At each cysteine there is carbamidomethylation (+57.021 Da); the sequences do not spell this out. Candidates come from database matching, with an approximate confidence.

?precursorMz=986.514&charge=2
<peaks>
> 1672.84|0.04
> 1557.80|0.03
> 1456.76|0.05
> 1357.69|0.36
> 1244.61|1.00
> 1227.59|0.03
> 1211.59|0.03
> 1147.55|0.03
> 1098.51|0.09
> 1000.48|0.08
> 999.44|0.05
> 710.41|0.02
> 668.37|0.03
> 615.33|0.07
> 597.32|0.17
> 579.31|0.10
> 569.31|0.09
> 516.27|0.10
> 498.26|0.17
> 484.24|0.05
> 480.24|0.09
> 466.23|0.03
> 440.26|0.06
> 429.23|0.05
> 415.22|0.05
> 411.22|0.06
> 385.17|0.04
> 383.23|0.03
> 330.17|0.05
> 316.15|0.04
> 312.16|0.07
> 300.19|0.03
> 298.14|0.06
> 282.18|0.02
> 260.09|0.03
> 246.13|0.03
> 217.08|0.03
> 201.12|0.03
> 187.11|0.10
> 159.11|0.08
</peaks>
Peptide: SVIDTVLPFSNMVEGHVK
Confidence in the match: high
Other possibilities: none close
Explained intensity: 81%
Bonds covered: 10 of 17
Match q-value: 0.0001
Stretches of unproven order: S1-V2, F9-M12, G15-K18
Peak annotations:
<peaks>
> 1672.84|0.04 y15
> 1557.80|0.03 y14
> 1456.76|0.05 y13
> 1357.69|0.36 y12
> 1244.61|1.00 y11
> 1227.59|0.03 y11-NH3
> 1211.59|0.03 ?
> 1147.55|0.03 y10
> 1098.51|0.09 ?
> 1000.48|0.08 ?
> 999.44|0.05 ?
> 710.41|0.02 b7-H2O
> 668.37|0.03 y6
> 615.33|0.07 b6
> 597.32|0.17 b6-H2O
> 579.31|0.10 ?
> 569.31|0.09 y5
> 516.27|0.10 b5
> 498.26|0.17 b5-H2O
> 484.24|0.05 ?
> 480.24|0.09 ?
> 466.23|0.03 ?
> 440.26|0.06 y4
> 429.23|0.05 VIDT internal
> 415.22|0.05 b4
> 411.22|0.06 ?
> 385.17|0.04 ?
> 383.23|0.03 ?
> 330.17|0.05 IDT internal
> 316.15|0.04 DTV internal
> 312.16|0.07 IDT-H2O internal
> 300.19|0.03 b3
> 298.14|0.06 DTV-H2O internal
> 282.18|0.02 b3-H2O
> 260.09|0.03 ?
> 246.13|0.03 ?
> 217.08|0.03 DT internal
> 201.12|0.03 TV internal
> 187.11|0.10 b2
> 159.11|0.08 a2
</peaks>

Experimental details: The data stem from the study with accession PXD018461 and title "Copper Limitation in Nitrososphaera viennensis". The sample derives from Nitrososphaera viennensis EN76. Recorded for this sample: strain: EN76; material: cells; treatment: copper limitation (TETA chelator); time: 13 days; extract: TRIzol protein extract. Enzyme: trypsin. Acquisition instrument: Q Exactive Plus. Processing: isotope clusters collapsed and converted to charge 1; other peaks left as measured.